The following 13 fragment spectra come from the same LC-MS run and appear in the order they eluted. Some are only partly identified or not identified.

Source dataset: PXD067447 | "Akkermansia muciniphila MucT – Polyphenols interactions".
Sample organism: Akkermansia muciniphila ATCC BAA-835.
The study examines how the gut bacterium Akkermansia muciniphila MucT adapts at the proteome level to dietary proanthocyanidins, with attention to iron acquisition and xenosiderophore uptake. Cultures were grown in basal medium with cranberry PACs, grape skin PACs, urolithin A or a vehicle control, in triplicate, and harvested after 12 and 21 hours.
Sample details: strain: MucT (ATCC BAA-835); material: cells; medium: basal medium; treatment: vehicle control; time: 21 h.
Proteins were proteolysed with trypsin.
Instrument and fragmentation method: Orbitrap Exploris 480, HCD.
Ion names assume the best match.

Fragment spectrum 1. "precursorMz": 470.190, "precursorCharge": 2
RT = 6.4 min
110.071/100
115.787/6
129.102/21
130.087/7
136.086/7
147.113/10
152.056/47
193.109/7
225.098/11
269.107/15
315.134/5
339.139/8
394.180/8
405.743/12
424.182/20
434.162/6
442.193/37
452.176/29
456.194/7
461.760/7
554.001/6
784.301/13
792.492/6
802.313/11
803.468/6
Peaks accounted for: none made
Plausible peptides: unknown

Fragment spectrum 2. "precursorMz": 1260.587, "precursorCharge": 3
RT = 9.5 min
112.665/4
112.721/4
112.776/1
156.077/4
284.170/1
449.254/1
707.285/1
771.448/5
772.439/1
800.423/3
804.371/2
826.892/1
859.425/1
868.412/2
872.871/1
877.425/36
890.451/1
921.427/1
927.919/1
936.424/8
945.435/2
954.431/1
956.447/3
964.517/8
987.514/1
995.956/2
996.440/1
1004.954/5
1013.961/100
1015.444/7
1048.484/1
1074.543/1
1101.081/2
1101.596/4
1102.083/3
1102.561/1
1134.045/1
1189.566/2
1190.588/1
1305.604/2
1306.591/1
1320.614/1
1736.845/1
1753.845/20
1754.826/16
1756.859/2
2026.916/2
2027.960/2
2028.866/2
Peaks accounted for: none made
Plausible peptides: no peptide assigned

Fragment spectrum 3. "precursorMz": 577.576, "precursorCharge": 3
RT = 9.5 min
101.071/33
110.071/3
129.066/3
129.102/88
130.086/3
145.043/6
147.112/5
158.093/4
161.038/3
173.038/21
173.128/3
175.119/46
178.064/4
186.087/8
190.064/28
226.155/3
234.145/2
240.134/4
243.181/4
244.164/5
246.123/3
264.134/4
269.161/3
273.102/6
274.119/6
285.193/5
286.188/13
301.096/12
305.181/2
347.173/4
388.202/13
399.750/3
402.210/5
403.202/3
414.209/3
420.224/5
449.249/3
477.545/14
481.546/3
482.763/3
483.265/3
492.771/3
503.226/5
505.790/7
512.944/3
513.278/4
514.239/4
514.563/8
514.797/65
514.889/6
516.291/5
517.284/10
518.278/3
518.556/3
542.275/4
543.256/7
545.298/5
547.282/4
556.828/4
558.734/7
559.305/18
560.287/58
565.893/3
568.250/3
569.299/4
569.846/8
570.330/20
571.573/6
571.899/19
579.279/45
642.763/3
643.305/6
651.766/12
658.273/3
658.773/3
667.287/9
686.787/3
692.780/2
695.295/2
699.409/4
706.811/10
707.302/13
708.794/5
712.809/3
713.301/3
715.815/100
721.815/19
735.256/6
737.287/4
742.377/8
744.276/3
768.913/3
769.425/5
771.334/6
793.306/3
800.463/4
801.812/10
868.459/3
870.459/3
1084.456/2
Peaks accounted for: none made
Plausible peptides: not identified

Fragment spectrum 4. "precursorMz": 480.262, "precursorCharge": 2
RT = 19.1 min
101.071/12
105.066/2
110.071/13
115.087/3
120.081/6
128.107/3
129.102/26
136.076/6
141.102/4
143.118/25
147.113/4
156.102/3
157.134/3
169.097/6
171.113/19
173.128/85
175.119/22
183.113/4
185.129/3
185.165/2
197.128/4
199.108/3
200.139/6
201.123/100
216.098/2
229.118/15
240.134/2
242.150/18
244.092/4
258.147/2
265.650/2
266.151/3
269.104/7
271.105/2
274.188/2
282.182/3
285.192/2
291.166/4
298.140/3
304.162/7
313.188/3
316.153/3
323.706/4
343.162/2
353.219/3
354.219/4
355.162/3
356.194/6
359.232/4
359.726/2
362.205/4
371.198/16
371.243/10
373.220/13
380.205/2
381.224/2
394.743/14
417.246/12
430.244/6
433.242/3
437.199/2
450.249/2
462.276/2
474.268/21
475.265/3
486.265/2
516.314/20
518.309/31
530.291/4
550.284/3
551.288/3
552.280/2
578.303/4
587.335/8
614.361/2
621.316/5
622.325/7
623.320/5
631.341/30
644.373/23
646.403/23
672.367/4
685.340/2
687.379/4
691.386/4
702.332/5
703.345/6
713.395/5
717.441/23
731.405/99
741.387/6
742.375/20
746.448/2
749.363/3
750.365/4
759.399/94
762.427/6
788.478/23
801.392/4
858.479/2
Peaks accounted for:
175.119,y1
304.162,y2
417.246,y3
516.314,y4
631.341,y5
759.399,y6
380.205,y6^2
201.123,b2
741.387,y6-18
742.375,y6-17
371.198,y6-18^2
183.113,b2-18
173.128,a2
343.162,int(VQD)
101.071,immonium Q
Plausible peptides: {"TVQDVLER": 0.99}
Intensity explained: 40%
Likely interfering peptide: GLAAKFPVR/2 at m/z 479.80, with b2 171.113, b3 242.150, y2 274.188, b4 313.188, y3 371.243, y4 518.309, y5 646.403, y6 717.441, y7 788.478

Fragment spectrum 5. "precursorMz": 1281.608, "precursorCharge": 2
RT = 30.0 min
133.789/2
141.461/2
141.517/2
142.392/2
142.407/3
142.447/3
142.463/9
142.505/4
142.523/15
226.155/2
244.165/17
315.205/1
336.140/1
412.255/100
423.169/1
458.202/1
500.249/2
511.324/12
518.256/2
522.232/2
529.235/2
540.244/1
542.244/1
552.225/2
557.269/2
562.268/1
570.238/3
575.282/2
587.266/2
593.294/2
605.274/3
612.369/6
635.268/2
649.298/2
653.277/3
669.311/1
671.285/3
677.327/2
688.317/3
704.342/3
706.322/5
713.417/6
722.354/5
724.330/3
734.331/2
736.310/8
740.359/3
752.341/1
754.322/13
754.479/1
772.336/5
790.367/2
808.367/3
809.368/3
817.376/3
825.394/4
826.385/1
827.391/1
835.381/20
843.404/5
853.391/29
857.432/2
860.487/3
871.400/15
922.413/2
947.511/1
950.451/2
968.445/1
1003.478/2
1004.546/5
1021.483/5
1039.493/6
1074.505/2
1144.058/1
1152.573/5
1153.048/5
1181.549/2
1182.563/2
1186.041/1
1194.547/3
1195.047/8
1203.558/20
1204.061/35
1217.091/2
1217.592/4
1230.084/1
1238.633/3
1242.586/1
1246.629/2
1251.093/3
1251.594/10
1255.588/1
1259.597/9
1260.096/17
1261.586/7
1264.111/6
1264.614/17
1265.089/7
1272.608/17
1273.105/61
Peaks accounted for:
677.327,y6
1074.505,y10
1203.558,y11
1194.547,b25^2
1186.041,b25-17^2
1272.608,precursor-18^2
1273.105,precursor-17^2
1195.047,b25^2+i
Plausible peptides: {"AACIDCGIGAGTVRAENPVSTENGTR": 0.50}

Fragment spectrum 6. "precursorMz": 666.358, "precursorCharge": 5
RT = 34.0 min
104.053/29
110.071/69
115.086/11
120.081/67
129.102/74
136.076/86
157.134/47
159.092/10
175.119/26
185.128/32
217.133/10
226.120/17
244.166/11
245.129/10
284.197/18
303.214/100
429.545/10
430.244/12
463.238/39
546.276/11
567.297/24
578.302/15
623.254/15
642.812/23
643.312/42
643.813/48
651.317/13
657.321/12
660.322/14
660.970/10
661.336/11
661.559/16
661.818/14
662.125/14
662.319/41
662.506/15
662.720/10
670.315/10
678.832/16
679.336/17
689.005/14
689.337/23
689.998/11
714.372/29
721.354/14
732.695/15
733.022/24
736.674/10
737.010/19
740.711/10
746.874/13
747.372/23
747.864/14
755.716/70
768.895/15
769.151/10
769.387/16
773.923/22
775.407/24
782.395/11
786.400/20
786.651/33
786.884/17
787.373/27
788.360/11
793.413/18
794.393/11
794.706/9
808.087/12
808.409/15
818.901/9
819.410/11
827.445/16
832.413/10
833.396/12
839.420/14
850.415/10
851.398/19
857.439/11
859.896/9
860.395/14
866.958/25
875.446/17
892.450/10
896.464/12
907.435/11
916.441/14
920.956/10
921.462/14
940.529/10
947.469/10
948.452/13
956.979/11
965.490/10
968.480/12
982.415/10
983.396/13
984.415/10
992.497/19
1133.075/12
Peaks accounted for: none made
Plausible peptides: none found

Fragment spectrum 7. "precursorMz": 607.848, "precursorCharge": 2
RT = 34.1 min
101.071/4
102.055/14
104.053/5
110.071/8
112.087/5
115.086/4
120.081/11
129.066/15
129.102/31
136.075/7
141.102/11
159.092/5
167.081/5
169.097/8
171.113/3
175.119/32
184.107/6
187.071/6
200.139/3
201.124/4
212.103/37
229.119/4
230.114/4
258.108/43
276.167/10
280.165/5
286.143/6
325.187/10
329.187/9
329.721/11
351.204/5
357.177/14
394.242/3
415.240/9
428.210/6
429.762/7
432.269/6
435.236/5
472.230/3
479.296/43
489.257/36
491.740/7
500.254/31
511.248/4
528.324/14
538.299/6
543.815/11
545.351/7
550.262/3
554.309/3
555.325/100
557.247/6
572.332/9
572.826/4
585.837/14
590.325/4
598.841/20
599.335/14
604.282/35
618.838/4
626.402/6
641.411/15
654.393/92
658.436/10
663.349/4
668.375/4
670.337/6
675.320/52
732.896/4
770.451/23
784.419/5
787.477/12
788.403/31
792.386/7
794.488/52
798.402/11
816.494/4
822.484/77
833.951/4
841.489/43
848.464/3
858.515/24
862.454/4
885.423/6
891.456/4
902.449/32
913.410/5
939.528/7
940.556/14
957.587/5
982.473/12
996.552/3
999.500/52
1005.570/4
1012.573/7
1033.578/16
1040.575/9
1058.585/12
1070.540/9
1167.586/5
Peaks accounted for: none made
Plausible peptides: unknown
Part of the spectrum fits: RLGLDVPAPNLADWQR/3 at m/z 607.66, with y1 175.119, y3 489.257, b5 555.325, y4 604.282, b6 654.393, y5 675.320, y6 788.403, b8 822.484, y7 902.449, y8 999.500, b10 1033.578, y9 1070.540, y10 1167.586

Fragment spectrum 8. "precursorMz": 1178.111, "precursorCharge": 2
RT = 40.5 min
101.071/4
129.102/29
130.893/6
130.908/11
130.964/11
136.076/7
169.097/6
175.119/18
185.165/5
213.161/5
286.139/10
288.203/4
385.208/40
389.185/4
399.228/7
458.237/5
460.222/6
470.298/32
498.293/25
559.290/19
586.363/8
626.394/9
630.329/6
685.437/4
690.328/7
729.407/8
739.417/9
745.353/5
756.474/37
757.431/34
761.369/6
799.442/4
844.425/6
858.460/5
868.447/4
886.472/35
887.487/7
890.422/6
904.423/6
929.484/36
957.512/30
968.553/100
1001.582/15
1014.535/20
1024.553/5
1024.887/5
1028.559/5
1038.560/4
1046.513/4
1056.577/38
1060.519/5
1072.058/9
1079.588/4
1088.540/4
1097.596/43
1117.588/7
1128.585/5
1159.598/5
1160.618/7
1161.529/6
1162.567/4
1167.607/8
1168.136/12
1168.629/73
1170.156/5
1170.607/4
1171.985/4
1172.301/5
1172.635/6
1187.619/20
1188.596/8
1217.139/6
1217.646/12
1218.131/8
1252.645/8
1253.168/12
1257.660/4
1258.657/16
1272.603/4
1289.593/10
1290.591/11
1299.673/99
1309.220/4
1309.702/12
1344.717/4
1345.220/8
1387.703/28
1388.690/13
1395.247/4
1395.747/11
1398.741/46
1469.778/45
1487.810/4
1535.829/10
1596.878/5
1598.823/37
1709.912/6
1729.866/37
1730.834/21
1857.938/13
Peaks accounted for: none made
Plausible peptides: unidentified
Part of the spectrum fits: VLDGIKMEAVMAEPDAVNALIR/2 at m/z 1178.13, with y1 175.119, b2 213.161, y2 288.203, b4 385.208, b5 498.293, y5 586.363, y6 685.437, y7 756.474, b7 757.431, b8 886.472, b9 957.512, y9 968.553, b10 1056.577, y10 1097.596, y11 1168.629, b11 1187.619, b12 1258.657, y12 1299.673, b13 1387.703, y13 1398.741, y14 1469.778, y15 1598.823, y16 1729.866

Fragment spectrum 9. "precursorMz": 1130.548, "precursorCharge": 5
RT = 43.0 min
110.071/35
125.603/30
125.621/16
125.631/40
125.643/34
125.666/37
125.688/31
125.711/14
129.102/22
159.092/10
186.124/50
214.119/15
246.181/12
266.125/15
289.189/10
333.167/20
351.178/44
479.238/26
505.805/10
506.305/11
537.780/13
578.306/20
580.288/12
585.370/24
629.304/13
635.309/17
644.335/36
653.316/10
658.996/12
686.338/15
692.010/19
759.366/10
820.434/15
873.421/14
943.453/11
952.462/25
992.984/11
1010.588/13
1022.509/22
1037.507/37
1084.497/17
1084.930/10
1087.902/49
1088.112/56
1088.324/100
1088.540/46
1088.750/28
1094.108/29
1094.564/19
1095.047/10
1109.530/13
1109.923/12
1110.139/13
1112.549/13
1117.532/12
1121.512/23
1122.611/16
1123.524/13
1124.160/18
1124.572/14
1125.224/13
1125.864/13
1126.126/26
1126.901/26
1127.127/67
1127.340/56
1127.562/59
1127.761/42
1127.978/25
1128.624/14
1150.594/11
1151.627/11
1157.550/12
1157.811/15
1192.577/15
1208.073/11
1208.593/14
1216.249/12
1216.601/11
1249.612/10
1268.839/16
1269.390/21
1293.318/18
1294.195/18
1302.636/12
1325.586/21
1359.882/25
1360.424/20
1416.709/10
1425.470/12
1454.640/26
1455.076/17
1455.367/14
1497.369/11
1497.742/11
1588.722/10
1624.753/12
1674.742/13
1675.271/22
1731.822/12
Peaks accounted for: none made
Plausible peptides: none found

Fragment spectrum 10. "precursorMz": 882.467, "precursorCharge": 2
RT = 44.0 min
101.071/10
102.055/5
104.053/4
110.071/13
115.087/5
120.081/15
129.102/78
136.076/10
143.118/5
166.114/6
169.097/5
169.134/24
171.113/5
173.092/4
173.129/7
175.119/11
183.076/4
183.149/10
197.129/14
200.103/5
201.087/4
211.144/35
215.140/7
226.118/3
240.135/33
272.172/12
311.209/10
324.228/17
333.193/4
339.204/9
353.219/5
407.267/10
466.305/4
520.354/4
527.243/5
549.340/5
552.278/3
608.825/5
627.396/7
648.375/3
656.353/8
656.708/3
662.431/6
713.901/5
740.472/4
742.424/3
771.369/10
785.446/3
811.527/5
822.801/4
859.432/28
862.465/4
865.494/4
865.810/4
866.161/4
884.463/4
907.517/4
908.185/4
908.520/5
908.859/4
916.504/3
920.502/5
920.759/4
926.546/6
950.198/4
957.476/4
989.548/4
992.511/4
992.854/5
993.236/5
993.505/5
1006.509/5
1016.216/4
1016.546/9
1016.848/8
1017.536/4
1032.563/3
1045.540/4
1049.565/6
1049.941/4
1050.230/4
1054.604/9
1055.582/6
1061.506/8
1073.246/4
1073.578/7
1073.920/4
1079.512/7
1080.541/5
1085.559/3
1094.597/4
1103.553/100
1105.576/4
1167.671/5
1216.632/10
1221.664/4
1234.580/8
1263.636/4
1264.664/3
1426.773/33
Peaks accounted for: none made
Plausible peptides: not identified

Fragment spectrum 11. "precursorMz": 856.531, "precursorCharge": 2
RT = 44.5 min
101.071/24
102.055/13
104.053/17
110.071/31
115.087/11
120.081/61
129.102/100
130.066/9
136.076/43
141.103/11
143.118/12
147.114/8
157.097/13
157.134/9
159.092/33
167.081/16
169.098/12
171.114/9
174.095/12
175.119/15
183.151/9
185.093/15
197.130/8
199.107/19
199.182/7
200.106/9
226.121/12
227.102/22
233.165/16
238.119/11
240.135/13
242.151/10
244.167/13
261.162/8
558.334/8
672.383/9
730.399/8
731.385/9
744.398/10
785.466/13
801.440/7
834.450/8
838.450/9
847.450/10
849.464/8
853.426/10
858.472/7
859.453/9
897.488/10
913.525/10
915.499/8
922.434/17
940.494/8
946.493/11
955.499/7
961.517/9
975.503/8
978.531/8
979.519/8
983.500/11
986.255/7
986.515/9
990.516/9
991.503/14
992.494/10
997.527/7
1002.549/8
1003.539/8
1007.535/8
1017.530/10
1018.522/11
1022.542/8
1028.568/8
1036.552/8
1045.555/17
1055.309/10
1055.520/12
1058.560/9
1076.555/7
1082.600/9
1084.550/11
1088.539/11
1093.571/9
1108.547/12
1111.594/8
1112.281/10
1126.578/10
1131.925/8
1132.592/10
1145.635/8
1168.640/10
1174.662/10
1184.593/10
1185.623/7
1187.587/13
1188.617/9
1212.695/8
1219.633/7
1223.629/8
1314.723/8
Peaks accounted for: none made
Plausible peptides: unknown

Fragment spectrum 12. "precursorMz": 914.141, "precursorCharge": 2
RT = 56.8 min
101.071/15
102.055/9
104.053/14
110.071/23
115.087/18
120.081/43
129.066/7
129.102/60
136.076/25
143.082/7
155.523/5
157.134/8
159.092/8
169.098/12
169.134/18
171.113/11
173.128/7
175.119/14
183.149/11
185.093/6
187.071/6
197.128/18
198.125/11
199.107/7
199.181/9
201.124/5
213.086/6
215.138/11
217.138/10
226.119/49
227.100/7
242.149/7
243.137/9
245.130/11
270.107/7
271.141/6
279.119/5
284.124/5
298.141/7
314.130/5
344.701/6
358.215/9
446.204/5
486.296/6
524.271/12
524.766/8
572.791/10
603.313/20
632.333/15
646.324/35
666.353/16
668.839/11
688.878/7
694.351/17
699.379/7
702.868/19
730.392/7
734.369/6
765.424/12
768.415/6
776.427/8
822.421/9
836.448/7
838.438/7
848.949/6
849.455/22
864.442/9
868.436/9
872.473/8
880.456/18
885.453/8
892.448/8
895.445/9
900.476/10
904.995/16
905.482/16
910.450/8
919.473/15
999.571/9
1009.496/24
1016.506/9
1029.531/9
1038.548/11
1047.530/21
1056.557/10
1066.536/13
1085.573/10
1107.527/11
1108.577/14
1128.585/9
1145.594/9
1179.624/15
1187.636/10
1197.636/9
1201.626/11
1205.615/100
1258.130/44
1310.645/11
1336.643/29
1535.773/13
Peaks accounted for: none made
Plausible peptides: unassigned

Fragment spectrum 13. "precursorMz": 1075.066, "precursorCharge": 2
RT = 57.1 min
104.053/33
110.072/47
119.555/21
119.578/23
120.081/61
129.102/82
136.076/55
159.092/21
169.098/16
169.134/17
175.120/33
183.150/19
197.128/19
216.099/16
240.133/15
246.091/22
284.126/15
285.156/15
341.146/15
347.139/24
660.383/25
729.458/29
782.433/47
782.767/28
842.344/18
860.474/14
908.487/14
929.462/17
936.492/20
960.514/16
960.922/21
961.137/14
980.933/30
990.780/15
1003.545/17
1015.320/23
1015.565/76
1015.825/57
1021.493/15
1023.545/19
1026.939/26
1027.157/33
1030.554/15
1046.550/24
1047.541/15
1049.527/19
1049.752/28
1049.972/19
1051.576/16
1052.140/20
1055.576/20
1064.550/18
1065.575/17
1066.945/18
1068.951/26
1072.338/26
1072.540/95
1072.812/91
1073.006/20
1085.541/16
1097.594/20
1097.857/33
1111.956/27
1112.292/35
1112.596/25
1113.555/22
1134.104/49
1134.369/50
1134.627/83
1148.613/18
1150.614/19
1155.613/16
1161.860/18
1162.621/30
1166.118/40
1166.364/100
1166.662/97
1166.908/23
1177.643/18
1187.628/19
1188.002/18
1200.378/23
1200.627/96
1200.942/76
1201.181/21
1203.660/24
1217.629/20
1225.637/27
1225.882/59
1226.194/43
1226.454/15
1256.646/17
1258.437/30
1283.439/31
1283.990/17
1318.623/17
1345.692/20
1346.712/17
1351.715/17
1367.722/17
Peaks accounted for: none made
Plausible peptides: unassigned